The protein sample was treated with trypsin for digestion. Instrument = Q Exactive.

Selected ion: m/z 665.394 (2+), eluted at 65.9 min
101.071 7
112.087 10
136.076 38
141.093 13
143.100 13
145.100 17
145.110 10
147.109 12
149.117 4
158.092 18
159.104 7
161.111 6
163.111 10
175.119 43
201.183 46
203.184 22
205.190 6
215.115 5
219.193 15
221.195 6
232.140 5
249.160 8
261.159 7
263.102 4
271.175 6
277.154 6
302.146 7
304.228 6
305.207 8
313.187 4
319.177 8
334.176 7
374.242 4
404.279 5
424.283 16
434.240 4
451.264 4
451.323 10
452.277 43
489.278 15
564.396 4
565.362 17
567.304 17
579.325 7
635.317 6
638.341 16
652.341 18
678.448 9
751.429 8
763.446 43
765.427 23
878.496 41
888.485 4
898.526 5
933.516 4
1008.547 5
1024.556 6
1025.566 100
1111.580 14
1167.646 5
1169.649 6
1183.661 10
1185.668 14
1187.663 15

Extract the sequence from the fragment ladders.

Precursor m/z = 665.394, charge = 2+, neutral mass = 1328.773 Da.

y series, read from the C-terminus, beginning at water plus a proton (19.018):
y1 175.119: +156.101 = R
y2 232.140: +57.021 = G
y3 319.177: +87.037 = S
y5 489.278: +170.101 = maybe A + V, or G + L/I; order not shown
y6 652.341: +163.063 = Y
y7 765.427: +113.086 = L/I
y8 878.496: +113.069 = L/I
Difference between MH+ and the last y ion: 451.28 = F with the terminal +304.21

Here is the b series, read from the N-terminus and starting from a proton (1.007):
b1 452.277: +451.270 = F with the terminal +304.21
b2 565.362: +113.085 = L/I
b3 678.448: +113.086 = L/I
b5 898.526: +220.078 = maybe G + Y; order not shown

b 898.526 plus y 489.278 differs from the neutral mass plus two protons by 57.02 = G
b 898.526 plus y 319.177 differs from the neutral mass plus two protons by 113.09 = L/I

Sequence matched: [iTRAQ8plex]-FLLYGLSGR (theoretical mass 1328.776 Da). Caveat: nothing in these steps tells L from I.

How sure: confident
Fragment ions:
- 112.087: imm(R-NH3)
- 136.076: imm(Y)
- 158.092: y1-NH3
- 175.119: y1
- 215.115: y2-NH3
- 232.140: y2
- 302.146: y3-NH3
- 319.177: y3
- 334.176: LYG internal
- 424.283: a1
- 452.277: b1
- 489.278: y5
- 565.362: b2
- 635.317: y6-NH3
- 652.341: y6
- 678.448: b3
- 765.427: y7
- 878.496: y8
- 898.526: b5